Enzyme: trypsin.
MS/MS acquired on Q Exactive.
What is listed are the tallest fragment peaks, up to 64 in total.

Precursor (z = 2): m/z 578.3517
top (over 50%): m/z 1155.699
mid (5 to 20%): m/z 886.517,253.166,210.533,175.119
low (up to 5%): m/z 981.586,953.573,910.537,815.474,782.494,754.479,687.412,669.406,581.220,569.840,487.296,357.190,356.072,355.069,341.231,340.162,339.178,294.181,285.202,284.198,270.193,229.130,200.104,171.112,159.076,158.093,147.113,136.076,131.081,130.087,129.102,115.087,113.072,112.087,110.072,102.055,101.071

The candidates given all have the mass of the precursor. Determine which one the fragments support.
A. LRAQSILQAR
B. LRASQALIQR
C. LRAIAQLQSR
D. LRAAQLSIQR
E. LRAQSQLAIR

A = LRAQSILQAR.

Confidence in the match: secure
Ions assigned:
- Q immonium, 101.071
- R-NH3 immonium, 112.087
- y1-NH3, 158.093
- y1, 175.119
- y2-NH3, 229.130
- b2-NH3, 253.166
- b2, 270.193
- b3, 341.231
- y3-NH3, 357.190
- y4, 487.296
- precursor-NH3^2+, 569.840
- b6, 669.406
- y6, 687.412
- b7, 782.494
- y7, 815.474
- y8, 886.517
- b9, 981.586
- precursor, 1155.699